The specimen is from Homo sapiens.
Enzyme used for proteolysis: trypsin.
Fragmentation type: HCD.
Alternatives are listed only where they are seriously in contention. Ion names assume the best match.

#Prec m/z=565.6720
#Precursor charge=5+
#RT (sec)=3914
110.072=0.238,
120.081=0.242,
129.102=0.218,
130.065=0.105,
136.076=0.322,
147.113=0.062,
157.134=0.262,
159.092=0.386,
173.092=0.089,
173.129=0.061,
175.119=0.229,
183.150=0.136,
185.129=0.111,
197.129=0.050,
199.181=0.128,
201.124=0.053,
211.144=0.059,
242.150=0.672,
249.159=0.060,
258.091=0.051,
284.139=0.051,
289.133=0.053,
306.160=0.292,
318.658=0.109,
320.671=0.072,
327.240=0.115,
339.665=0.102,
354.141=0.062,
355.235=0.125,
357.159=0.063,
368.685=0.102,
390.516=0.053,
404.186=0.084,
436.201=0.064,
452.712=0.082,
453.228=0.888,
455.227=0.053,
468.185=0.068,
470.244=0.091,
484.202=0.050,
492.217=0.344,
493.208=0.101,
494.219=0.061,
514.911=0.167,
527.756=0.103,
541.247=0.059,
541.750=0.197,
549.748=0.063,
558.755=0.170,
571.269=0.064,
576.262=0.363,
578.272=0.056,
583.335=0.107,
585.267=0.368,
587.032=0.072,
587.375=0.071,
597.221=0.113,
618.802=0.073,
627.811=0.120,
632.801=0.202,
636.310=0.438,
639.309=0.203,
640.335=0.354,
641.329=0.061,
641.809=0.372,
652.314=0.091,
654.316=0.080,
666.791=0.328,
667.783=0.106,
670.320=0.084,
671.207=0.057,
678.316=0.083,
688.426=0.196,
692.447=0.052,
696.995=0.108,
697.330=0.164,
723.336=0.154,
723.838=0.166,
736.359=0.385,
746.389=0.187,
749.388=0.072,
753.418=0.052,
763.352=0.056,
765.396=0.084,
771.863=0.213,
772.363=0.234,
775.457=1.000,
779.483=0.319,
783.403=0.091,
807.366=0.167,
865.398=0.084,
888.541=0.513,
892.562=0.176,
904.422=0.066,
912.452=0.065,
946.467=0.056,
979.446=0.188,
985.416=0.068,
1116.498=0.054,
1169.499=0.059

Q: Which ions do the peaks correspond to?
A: 175.119 is y1, 306.160 is y2, 453.228 is y3, 639.309 is y4, 736.359 is y5, 368.685 is y5^2, 865.398 is y6, 979.446 is y7, 1116.498 is y8, 558.755 is y8^2, 666.791 is y10^2, 723.336 is y11^2, 771.863 is y12^2, 514.911 is y12^3, 185.129 is b2, 492.217 is b8^2, 541.750 is b9^2, 585.267 is b10^2, 390.516 is b10^3, 641.809 is b11^2, 696.995 is b18^3, 289.133 is y2-17, 436.201 is y3-17, 549.748 is y8-18^2, 763.352 is y12-17^2, 912.452 is y15-18^2, 576.262 is b10-18^2, 632.801 is b11-18^2, 157.134 is a2, 173.129 is internal SL-28, 183.150 is internal LP-28, 201.124 is internal SL, 211.144 is internal LP, 284.139 is internal PW, 354.141 is internal SEH, 468.185 is internal SEHN, 110.072 is imm H, 120.081 is imm F, 159.092 is imm W, 697.330 is b18^3 M+1, 723.838 is y11^2 M+1, 772.363 is y12^2 M+1

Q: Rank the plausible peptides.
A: ALKC[Carbamidomethyl]EEHDVSLPLSEHNEPWFMR, 99%